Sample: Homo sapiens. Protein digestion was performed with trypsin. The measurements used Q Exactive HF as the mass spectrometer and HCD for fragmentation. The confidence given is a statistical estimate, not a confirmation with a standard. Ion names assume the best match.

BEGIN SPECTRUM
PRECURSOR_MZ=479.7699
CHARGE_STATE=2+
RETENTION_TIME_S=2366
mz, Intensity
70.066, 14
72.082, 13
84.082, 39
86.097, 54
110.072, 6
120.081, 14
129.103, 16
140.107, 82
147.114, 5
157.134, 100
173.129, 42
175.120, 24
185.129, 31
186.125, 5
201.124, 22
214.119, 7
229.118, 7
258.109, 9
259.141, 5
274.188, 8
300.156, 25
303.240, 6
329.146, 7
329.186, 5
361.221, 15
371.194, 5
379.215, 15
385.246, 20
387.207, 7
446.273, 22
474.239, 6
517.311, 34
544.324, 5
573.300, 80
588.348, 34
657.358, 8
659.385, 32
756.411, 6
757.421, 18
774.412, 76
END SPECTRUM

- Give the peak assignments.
  86.097 is immonium L/I; 157.134 is a2; 175.120 is y1; 185.129 is b2; 201.124 is internal-LD-CO; 214.119 is internal-AAA; 229.118 is internal-LD; 258.109 is internal-DAA; 259.141 is y2-NH3; 300.156 is b3; 329.146 is internal-DAAA; 371.194 is b4; 446.273 is y4; 517.311 is y5; 588.348 is y6; 659.385 is y7; 774.412 is y8

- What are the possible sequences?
  ALDAAAGITR
Match confidence: secure, 99%

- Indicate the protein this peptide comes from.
  Receptor expression-enhancing protein 6 (REEP6, Q96HR9), residues 162 to 171.

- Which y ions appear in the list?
  y1, y4, y5, y6, y7 and y8.